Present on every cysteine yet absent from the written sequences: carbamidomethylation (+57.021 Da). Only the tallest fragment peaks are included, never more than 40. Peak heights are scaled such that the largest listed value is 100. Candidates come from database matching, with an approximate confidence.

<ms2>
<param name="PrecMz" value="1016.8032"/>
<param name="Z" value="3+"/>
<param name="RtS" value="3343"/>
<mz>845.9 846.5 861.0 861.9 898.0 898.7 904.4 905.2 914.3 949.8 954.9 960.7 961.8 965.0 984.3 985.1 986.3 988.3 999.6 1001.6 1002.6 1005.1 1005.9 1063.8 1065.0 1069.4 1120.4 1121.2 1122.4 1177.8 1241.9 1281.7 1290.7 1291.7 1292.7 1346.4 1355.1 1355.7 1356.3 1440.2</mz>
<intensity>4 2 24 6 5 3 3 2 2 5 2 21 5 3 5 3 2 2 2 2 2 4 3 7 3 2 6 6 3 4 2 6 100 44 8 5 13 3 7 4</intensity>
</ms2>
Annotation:
1120.4,y9
1355.1,y23++
965.0,b18++
Top hit: VAGLEPQDLVEAHGTFYTSHCVNTSCR [probable]
Chemical formula: C129H198N38O44S2; Calculated monoisotopic mass: 3047.3866 Da; Error: +0.4 ppm; Share of listed intensity explained: 7%; Backbone bonds with an ion: 2 of 26; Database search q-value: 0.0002; Taxon: Mus musculus; Residues whose order the peaks leave open: V1-L4, E5-T18, S19-R27

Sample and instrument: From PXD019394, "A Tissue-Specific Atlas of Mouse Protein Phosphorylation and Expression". Material from Mus musculus was analysed. Recorded for this sample: run type: fraction series; material: brain; extract: whole proteome, in-gel tryptic digest; fraction: 9. For digestion, trypsin was used. Instrument = LTQ Orbitrap; fragmentation = CID. Low-resolution MS/MS; allow 0.5 m/z on fragment masses.